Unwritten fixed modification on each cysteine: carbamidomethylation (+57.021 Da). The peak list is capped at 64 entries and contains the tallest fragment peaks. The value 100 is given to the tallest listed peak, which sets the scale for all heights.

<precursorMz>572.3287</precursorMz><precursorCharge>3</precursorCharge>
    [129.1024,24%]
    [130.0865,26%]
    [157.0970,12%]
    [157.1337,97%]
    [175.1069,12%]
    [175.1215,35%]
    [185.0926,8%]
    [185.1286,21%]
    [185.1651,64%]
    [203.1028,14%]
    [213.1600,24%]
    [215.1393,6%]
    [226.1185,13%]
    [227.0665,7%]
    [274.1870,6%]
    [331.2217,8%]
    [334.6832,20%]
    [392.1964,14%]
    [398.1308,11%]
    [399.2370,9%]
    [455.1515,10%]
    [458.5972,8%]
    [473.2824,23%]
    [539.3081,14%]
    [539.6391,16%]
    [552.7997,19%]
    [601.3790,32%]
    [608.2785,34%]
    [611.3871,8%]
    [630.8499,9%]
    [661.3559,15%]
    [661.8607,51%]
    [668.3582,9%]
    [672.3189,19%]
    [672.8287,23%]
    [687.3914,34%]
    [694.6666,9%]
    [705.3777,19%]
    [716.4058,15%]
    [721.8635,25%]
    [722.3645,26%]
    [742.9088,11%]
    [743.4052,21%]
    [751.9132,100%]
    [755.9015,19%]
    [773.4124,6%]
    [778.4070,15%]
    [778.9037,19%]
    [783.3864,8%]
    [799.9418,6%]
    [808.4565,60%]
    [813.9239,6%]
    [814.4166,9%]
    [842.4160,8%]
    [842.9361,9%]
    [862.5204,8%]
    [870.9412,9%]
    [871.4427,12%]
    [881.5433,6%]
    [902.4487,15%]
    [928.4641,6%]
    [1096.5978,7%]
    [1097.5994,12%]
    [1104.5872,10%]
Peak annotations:
175.1215,y1
473.2824,y5
601.3790,y6
716.4058,y7
1104.5872,y11
552.7997,y11 2+
630.8499,y12 2+
687.3914,y13 2+
458.5972,y13 3+
751.9132,y14 2+
808.4565,y15 2+
539.3081,y15 3+
213.1600,b2
611.3871,b5
862.5204,b8
399.2370,y4-NH3
742.9088,y14-H2O 2+
743.4052,y14-NH3 2+
799.9418,y15-NH3 2+
1096.5978,b10-H2O
185.1651,a2
157.1337,internal-AL-CO
185.1286,internal-AL
539.6391,y15 3+ iso1
Suggested sequence: VLELRPPGHDKGGALR
How sure: 0.99
Alternatives: none found
Elemental formula: C75H127N25O21 | Calculated monoisotopic mass: 1713.9638 Da | Precursor mass error: +0.3 ppm | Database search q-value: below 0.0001 | Species: Frankia alni | Neutral mass: 1713.964 Da | Residues whose order the peaks leave open: P6-G8, G12-L15

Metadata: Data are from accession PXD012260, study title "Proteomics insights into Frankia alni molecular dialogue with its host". Species: Frankia alni ACN14a. Conditions of this sample: strain: ACN14a. Digest: trypsin. Analysis was carried out on Q Exactive.